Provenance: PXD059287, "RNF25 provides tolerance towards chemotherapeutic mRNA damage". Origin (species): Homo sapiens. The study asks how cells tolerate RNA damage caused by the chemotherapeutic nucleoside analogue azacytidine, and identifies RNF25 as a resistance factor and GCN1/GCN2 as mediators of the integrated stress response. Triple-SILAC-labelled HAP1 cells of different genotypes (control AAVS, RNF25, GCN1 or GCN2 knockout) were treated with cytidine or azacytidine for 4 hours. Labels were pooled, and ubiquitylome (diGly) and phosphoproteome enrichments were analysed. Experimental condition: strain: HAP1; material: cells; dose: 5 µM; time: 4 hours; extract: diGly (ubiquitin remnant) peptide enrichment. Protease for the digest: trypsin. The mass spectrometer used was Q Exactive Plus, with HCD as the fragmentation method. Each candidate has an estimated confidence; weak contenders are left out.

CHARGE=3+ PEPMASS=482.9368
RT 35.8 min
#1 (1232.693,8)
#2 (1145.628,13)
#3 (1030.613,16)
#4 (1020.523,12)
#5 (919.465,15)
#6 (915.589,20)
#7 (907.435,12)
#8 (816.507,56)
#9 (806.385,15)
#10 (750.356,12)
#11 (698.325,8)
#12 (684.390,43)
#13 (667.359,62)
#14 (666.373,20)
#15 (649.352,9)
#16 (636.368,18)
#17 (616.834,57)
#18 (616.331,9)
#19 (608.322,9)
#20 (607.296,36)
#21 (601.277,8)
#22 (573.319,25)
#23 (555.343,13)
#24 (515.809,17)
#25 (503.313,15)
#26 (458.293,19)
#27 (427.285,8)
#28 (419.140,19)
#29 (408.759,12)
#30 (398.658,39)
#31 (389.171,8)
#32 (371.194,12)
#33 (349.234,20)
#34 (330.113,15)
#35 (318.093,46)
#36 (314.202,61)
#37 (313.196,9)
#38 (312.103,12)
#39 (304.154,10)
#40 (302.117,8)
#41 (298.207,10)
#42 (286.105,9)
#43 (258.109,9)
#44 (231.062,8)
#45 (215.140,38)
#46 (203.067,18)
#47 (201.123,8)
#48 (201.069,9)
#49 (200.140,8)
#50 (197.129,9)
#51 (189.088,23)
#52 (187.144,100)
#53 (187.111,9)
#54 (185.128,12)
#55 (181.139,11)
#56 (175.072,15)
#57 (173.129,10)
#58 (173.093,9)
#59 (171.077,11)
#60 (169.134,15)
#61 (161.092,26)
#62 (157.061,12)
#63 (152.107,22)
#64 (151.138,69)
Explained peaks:
151.138  y1 +K[Label:2H(4)]
314.202  y2 +Y
427.285  y3 +I
555.343  y4 +Q
684.390  y5 +E
816.507  y6 +K[Label:2H(4)]
408.759  y6++
915.589  y7 +V
458.293  y7++
1030.613  y8 +D
515.809  y8++
1145.628  y9 +D
573.319  y9++
616.834  y10++ +S
667.359  y11++ +T
215.140  b2 +LT
1020.523  b9
666.373  y5-H2O
608.322  y10-NH3++
197.129  b2-H2O
187.144  a2
161.092  int TS-CO
171.077  int TS-H2O
175.072  int SD-CO
189.088  int TS
203.067  int SD
231.062  int DD
258.109  int EQ
318.093  int SDD
371.194  int EQI
419.140  int TSDD
503.313  int K[Label:2H(4)]EQI
Call: LTSDDVK[Label:2H(4)]EQIYK[Label:2H(4)]
Assignment confidence: 0.99
Modifications: a SILAC label on K7 and a SILAC label on K12; Calculated mass: 1445.7853 Da; Precursor mass error: +2.2 ppm; Share of listed intensity explained: 68%; Backbone bonds with an ion: 11 of 11; Source protein: Small ribosomal subunit protein uS15 (RPS13, P62277); Taxon: Homo sapiens; Order taken from the database: none